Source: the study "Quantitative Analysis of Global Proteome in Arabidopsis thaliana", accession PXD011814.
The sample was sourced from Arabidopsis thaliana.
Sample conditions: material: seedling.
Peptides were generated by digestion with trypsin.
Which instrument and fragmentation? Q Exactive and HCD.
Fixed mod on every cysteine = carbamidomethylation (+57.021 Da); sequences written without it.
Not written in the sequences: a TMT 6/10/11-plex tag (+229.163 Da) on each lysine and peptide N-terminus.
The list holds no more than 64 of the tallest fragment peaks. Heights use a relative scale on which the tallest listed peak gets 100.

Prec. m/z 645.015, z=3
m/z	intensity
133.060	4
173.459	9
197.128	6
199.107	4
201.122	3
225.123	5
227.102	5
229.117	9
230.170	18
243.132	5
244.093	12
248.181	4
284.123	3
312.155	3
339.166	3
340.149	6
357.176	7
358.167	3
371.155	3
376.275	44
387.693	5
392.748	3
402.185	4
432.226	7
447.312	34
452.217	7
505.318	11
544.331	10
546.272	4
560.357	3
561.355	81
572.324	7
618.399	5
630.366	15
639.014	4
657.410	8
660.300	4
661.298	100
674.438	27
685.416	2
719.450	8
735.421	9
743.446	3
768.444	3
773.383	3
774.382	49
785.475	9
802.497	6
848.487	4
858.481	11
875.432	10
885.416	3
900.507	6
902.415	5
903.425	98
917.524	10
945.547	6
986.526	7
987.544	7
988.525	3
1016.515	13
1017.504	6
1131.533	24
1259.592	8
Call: SDGGDIELDQLNAK
Assignment confidence: 0.99
Intensity explained: 76%
Residues whose order the peaks leave open: S1-D2
Explained peaks: 201.122 = internal DI-CO, 225.123 = internal IE-H2O, 229.117 = internal DI, 230.170 = cleaved tag, 243.132 = internal IE, 244.093 = internal DQ, 357.176 = internal LDQ, 376.275 = y1, 432.226 = b2, 447.312 = y2, 544.331 = y3-NH3, 546.272 = b4, 561.355 = y3, 639.014 = p-H2O+++, 657.410 = y4-NH3, 661.298 = b5, 674.438 = y4, 774.382 = b6, 785.475 = y5-NH3, 802.497 = y5, 875.432 = a7, 885.416 = b7-H2O, 903.425 = b7, 917.524 = y6, 1016.515 = b8, 1131.533 = b9, 1259.592 = b10